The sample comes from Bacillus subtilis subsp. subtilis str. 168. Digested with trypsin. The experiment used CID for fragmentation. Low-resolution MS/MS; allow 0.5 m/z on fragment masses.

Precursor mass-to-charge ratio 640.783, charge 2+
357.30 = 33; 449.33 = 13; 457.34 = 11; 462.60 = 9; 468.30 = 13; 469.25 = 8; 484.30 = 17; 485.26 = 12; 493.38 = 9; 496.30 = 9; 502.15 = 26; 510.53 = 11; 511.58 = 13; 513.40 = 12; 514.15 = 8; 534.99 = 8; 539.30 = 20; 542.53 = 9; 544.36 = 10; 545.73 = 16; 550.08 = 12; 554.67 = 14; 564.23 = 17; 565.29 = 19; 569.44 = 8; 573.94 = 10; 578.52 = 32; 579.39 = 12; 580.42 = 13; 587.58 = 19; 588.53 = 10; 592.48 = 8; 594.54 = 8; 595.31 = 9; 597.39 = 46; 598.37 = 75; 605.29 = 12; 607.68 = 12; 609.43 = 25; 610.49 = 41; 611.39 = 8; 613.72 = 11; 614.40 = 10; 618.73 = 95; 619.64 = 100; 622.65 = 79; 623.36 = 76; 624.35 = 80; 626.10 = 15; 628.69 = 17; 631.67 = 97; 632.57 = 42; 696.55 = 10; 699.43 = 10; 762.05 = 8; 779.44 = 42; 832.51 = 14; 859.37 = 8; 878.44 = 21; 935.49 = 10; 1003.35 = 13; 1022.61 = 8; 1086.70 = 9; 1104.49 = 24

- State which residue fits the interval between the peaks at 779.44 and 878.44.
  Taking the difference yields 99.00, in agreement with valine (V), residue mass 99.07.

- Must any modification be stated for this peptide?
  Yes, namely carbamylation on K9.

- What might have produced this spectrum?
  1. DGTEVSQDK(carb)TSA	probable, 90%

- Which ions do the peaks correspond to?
  y4 = 449.33, y5 = 564.23, y7 = 779.44, y8 = 878.44, b5 = 502.15, b9 = 1003.35, b10 = 1104.49, b5-H2O = 484.30, precursor-H2O++ = 631.67